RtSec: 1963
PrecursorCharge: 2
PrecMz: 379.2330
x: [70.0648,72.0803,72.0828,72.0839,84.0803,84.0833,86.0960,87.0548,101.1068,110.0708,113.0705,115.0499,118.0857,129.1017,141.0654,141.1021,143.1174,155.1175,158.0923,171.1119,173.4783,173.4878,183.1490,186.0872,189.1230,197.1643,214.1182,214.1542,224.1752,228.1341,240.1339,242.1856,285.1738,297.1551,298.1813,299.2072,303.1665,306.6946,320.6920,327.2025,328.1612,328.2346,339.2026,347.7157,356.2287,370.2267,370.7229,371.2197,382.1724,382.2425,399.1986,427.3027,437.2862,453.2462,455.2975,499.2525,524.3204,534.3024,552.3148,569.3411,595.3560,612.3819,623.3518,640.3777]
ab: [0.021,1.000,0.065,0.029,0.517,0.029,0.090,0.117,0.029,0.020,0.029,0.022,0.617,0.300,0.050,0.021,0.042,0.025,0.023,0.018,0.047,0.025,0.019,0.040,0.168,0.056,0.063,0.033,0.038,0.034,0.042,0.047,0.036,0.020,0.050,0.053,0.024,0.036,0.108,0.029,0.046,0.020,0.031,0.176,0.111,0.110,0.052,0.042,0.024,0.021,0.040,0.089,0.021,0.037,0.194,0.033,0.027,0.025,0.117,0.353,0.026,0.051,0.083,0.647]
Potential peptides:
- KLGGVNAV: confident
Modifications: none
Calculated mass: 756.4494 Da
Intensity explained: 78%
Source protein: Kinesin-like protein KIF7 (KIF7, Q2M1P5)
Residues the ladder does not order: K1-L2
Ion assignments:
imm. V	72.0803
imm. K-NH3	84.0803
imm. L/I	86.0960
imm. N	87.0548
a1	101.1068
int GG	115.0499
y1	118.0857
int NA-CO	158.0923
y2-H2O	171.1119
int NA	186.0872
y2	189.1230
int VN	214.1182
b2-H2O	224.1752
int LGG	228.1341
b2	242.1856
b6^2	285.1738
b3	299.2072
y3	303.1665
b7^2	320.6920
int LGGV	327.2025
int GGVN	328.1612
a4	328.2346
b4-NH3	339.2026
b4	356.2287
p-H2O^2	370.2267
a5	427.3027
b5-H2O	437.2862
b5	455.2975
y6-NH3	499.2525
b6-NH3	552.3148
b6	569.3411
a7	612.3819
b7-NH3	623.3518
b7	640.3777

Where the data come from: The sample was taken from Homo sapiens. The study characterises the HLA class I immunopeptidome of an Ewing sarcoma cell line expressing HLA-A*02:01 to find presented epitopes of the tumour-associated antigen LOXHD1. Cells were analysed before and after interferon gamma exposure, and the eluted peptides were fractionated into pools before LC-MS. These are peptides measured without any protease digest. Measured on Orbitrap Fusion (HCD).